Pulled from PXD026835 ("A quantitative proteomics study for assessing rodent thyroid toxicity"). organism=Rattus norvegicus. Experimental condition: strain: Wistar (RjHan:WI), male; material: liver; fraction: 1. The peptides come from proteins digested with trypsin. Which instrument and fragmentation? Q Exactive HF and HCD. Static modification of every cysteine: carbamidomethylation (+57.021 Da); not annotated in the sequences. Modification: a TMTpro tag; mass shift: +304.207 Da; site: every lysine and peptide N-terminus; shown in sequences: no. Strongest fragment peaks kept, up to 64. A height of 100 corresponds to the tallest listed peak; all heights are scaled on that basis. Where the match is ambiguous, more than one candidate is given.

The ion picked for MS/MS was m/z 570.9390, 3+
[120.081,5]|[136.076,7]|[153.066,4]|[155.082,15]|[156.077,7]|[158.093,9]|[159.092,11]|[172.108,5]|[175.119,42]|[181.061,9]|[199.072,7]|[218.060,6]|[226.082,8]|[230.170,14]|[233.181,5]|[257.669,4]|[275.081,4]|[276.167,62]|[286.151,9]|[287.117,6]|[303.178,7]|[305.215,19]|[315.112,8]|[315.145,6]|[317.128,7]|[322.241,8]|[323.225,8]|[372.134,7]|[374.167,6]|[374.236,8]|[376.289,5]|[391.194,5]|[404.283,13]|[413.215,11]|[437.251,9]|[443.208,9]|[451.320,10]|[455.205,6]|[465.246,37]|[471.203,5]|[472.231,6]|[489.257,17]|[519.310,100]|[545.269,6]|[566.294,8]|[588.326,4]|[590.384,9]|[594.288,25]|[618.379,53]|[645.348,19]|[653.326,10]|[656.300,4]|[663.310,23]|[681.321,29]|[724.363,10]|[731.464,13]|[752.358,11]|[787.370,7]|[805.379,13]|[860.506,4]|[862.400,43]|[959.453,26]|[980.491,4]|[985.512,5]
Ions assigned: 155.082 internal PG; 158.093 y1-NH3; 159.092 immonium W; 175.119 y1; 218.060 internal GC; 275.081 internal GCG; 286.151 y2-NH3; 303.178 y2; 305.215 cleaved tag; 315.112 internal PGC; 315.145 internal WQ; 317.128 internal CGV; 372.134 internal PGCG; 437.251 a1; 465.246 b1; 471.203 internal PGCGV; 472.231 y3-NH3; 489.257 y3; 566.294 a2; 588.326 y4; 594.288 b2; 645.348 y5; 653.326 a3; 663.310 b3-H2O; 681.321 b3; 724.363 a4; 752.358 b4; 805.379 y6; 862.400 y7; 959.453 y8
Proposed peptide: CESAPGCGVWQR
Assignment confidence: 0.99
Mods: only the fixed ones | Bond coverage: 11 of 11 | Protein match: Calnexin (Canx, P35565) | Protein positions: 361-372 | Order taken from the database: none